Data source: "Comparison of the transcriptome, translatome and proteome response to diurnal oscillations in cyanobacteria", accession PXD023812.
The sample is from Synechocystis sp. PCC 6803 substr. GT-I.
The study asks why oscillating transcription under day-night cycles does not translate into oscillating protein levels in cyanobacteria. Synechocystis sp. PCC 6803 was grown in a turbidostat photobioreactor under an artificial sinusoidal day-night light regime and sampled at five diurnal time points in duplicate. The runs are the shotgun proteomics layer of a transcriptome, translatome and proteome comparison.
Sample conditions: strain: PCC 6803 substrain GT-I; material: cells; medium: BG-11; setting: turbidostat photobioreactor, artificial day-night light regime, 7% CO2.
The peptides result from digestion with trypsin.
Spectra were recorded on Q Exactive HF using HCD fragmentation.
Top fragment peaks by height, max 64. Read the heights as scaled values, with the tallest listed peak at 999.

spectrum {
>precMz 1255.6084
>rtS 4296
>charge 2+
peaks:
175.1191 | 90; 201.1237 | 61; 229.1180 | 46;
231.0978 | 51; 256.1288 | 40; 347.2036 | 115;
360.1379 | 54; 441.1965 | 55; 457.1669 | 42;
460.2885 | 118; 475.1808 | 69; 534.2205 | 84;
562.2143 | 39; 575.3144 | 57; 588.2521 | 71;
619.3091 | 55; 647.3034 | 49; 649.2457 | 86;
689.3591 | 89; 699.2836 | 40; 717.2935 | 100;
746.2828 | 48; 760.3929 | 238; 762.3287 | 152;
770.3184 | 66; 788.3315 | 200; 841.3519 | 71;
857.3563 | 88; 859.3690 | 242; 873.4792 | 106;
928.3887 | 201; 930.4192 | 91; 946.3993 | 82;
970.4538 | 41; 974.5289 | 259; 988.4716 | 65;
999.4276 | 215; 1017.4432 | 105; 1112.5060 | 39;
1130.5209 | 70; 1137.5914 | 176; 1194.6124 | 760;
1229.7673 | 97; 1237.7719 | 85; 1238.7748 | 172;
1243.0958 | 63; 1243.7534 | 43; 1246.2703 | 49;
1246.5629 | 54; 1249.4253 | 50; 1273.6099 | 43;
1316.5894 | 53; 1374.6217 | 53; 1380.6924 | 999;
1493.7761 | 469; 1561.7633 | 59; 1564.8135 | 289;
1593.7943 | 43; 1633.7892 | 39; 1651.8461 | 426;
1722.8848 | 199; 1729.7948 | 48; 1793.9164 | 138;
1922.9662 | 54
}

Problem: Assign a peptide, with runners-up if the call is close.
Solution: {"DITEEEAASAIWGYTIANDITAR": "99%"}

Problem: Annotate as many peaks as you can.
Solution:
1380.6924: y12
1194.6124: y11
1493.7761: y13
1651.8461: y15
1564.8135: y14
974.5289: y9
859.3690: b8
760.3929: y7
999.4276: b10-H2O
928.3887: b9-H2O
788.3315: b7
1722.8848: y16
1137.5914: y10
1793.9164: y17
460.2885: y4
347.2036: y3
873.4792: y8
1017.4432: b10
717.2935: b6
175.1191: y1
689.3591: y6
946.3993: b9
841.3519: b8-H2O
588.2521: b5
1130.5209: b11
770.3184: b7-H2O
201.1237: a2
575.3144: y5
441.1965: b4-H2O
360.1379: internal TEE
1922.9662: y18
231.0978: internal TE
229.1180: b2
699.2836: b6-H2O
1112.5060: b11-H2O

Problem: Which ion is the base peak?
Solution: m/z 1380.6924 is due to y12, that is, the last 12 residues (WGYTIANDITAR), charge 1+.